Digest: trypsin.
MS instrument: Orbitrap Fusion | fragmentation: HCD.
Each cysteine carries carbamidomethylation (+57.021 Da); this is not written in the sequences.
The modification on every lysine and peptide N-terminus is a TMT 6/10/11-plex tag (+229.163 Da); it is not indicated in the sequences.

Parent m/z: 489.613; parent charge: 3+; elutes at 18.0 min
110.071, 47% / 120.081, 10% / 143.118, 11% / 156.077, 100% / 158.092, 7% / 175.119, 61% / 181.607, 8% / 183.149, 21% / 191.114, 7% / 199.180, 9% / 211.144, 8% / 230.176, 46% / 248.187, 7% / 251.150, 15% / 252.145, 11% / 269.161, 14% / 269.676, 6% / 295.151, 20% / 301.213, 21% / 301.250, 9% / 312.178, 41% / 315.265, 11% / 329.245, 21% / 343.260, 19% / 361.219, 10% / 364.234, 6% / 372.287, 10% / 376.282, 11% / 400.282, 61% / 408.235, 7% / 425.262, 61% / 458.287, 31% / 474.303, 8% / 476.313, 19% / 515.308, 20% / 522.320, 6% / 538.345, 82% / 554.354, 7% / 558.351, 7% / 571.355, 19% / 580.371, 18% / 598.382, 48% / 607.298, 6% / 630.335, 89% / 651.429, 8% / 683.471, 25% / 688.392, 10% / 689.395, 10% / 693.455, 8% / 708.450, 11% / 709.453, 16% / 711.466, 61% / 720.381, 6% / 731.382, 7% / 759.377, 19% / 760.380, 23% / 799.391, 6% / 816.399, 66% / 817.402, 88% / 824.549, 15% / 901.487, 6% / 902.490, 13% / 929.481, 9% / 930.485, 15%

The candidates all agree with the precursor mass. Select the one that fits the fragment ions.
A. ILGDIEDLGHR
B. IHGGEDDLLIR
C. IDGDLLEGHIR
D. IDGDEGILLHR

Choose D, IDGDEGILLHR. Looking at matched b and y ions, we get 3 for A, 3 for B, 6 for C and 14 for D.

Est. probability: 0.99
Peak annotations: {"imm. H": 110.071, "y1-NH3": 158.092, "y1": 175.119, "internal-LH": 251.150, "y4²⁺": 269.676, "y2-NH3": 295.151, "y2": 312.178, "a1": 315.265, "b1": 343.260, "internal-LLH": 364.234, "y3-NH3": 408.235, "y3": 425.262, "b2": 458.287, "b3": 515.308, "y4": 538.345, "b4": 630.335, "y5": 651.429, "y6": 708.450, "a5": 731.382, "b5": 759.377, "b6": 816.399, "a7": 901.487, "b7": 929.481}